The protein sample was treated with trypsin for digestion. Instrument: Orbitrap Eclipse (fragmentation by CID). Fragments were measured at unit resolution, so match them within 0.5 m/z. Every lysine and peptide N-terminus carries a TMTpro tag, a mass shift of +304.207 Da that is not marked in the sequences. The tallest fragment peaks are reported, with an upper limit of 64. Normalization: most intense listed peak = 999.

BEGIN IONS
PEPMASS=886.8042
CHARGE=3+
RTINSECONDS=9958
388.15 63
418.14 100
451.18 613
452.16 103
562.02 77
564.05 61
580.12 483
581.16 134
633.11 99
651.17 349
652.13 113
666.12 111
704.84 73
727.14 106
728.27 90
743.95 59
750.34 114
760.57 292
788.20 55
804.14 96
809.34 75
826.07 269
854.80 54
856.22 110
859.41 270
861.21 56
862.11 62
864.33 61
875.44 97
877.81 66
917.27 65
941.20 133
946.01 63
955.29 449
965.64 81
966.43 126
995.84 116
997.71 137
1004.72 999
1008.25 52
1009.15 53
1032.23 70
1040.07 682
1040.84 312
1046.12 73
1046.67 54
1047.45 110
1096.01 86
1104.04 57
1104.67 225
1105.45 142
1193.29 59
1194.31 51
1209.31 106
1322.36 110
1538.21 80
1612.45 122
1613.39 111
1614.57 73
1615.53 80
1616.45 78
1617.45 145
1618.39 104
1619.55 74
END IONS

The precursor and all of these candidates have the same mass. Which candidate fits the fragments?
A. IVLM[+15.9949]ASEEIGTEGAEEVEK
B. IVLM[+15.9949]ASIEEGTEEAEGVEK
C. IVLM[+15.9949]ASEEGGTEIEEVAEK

IVLM[+15.9949]ASEEGGTEIEEVAEK, choice C.

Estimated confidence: 0.99
Peak annotations:
m/z 418.14: b1
m/z 451.18: y1
m/z 452.16: y1 13C
m/z 580.12: y2
m/z 581.16: y2 13C
m/z 633.11: y3-H2O
m/z 651.17: y3
m/z 652.13: y3 13C
m/z 750.34: y4
m/z 826.07: b13(2+)
m/z 861.21: y5-H2O
m/z 917.27: b6-H2O
m/z 941.20: y15(2+)
m/z 946.01: b15-H2O(2+)
m/z 955.29: b15(2+)
m/z 1004.72: b16(2+)
m/z 1008.25: y6
m/z 1040.07: b17(2+)
m/z 1104.67: b18(2+)
m/z 1193.29: b8
m/z 1194.31: b8 13C